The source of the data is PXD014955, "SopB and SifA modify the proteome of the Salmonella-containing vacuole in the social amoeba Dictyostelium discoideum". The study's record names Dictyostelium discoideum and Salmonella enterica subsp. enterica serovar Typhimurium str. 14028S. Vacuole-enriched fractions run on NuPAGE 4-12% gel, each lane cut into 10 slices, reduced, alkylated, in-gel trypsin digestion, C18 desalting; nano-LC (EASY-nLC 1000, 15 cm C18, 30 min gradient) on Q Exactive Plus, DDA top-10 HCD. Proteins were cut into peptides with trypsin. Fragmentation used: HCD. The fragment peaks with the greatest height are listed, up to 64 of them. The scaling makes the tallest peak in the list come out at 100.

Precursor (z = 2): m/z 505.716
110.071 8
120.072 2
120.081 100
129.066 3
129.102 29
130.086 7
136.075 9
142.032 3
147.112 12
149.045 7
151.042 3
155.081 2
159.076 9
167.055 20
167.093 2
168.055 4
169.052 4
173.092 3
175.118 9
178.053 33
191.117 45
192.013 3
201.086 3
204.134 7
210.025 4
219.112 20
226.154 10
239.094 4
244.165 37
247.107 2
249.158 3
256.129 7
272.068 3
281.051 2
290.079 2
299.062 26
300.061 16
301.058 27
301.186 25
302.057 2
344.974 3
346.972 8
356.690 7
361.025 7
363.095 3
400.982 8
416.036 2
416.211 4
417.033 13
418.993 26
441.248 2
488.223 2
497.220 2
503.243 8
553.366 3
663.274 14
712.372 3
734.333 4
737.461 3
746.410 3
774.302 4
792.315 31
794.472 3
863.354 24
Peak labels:
120.081	F immonium
129.102	y1-H2O
130.086	y1-NH3
147.112	y1
173.092	int AE-CO
191.117	a2
201.086	int AE
219.112	b2
226.154	y2-H2O
244.165	y2
272.068	int EC(+57.02)-H2O
290.079	int EC(+57.02)
416.211	y3
503.243	y4
663.274	y5
774.302	y6-H2O
792.315	y6
863.354	y7
First choice: FAEC(+57.02)SD(+57.02)PK
Match probability: 0.75
Competing matches: none of these (0.25)
Measured neutral mass: 1009.417 Da